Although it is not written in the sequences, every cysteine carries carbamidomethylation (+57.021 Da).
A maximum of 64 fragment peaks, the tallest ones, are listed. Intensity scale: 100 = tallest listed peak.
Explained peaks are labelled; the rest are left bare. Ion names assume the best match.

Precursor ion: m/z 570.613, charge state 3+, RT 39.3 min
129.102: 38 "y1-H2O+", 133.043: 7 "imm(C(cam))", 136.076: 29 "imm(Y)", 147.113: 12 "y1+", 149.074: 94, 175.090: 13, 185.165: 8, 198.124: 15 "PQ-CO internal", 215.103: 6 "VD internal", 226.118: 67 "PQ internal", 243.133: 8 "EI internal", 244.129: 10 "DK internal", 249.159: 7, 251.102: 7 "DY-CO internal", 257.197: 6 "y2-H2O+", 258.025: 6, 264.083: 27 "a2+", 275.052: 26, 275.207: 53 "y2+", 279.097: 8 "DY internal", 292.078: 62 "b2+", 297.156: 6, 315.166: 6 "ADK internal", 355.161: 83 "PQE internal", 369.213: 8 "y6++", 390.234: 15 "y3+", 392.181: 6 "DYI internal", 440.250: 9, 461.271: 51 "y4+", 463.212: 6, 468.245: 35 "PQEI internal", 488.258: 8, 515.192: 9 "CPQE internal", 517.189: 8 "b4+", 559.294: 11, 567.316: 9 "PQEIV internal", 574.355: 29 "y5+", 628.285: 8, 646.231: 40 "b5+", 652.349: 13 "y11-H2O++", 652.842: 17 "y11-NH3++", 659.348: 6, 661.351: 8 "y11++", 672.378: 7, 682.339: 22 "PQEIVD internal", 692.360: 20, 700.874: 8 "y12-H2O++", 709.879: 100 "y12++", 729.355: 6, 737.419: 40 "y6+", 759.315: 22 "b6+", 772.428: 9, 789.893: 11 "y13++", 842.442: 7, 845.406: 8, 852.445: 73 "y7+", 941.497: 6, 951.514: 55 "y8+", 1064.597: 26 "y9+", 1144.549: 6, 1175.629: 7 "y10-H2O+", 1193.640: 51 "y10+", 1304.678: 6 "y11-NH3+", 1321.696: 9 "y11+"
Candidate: MCPQEIVDYIADKK
Conf.: very high
Modifications: only the fixed ones | Calculated mass: 1708.8164 Da | Intensity explained: 80% | Backbone bonds with an ion: 13 of 13 | Residues the ladder does not order: none

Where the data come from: The sample was sourced from Homo sapiens. Sample conditions: run type: fraction series; strain: Hep3B; material: cells; health: hepatocellular carcinoma; method: Q Exactive, data-dependent LC-MS/MS; fraction: fraction 9. Precursor fragmentation: HCD.